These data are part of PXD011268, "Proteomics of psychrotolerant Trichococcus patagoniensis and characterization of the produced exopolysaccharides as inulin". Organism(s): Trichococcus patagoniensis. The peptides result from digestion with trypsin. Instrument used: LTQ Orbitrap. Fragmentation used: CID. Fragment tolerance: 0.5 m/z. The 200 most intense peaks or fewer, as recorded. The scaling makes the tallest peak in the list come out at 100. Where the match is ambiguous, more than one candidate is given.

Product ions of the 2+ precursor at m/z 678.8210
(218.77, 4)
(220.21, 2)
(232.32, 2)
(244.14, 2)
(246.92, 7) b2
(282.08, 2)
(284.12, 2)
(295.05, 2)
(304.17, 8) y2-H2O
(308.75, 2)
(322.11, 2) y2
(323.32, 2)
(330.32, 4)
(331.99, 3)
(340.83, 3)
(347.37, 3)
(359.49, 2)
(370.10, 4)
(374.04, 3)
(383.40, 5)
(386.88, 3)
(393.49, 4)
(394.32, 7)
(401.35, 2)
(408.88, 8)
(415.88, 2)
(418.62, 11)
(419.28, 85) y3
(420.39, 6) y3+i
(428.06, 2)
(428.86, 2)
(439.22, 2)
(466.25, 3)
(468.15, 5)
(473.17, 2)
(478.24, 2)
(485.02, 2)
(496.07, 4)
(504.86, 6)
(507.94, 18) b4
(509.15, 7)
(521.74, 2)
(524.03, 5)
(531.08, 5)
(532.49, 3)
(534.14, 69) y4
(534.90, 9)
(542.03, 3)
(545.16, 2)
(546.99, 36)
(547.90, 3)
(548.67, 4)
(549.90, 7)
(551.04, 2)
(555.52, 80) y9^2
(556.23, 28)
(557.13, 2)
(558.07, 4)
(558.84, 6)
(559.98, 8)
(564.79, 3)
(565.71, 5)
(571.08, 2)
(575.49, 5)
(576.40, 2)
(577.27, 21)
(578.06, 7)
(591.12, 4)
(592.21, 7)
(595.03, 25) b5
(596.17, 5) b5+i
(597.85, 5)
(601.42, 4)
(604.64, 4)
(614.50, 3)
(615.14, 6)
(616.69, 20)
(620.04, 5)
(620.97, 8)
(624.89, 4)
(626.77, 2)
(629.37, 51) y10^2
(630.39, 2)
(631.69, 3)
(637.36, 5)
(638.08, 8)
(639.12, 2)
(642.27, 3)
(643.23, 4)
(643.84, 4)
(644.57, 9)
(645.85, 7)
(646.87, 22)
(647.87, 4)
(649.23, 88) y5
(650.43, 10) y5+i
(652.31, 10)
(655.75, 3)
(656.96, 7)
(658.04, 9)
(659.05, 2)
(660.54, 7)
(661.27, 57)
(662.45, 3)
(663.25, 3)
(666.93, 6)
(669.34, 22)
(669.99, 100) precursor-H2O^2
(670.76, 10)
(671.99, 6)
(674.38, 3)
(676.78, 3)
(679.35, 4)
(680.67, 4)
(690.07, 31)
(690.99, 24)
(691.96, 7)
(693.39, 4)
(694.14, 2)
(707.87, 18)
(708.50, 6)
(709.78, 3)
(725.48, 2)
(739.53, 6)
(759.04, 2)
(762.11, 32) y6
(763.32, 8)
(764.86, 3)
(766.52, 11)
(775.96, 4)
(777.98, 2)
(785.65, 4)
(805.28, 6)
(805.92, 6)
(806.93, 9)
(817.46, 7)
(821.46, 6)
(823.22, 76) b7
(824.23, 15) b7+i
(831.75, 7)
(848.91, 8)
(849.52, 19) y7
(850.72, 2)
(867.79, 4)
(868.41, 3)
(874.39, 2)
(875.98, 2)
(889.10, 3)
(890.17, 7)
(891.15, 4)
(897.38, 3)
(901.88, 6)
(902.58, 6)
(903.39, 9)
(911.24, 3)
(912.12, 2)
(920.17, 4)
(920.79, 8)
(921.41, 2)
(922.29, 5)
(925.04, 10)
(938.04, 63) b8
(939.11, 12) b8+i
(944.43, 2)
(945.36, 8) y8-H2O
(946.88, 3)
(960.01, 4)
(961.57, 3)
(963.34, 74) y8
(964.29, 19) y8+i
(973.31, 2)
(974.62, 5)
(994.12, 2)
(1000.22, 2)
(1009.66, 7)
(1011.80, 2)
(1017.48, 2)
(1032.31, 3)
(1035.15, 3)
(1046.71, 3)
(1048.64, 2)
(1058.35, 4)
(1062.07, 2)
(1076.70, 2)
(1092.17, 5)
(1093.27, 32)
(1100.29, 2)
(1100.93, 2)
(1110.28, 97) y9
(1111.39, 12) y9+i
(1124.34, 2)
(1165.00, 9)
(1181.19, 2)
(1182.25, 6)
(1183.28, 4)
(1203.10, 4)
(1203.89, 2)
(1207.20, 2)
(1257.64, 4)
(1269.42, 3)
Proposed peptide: VFM[+15.9949]NSLDDPFR
P(correct): 0.99
Calculated mass: 1355.6180 Da
Precursor error: +7.0 ppm
Matched intensity: 50%
Bond coverage: 9 of 10
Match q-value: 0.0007
From protein: Metallophosphoesterase (C8U37_10740, A0A2T5ILI5)
Protein positions: 119-129
Protein's organism: Trichococcus patagoniensis
Measured neutral mass: 1355.627 Da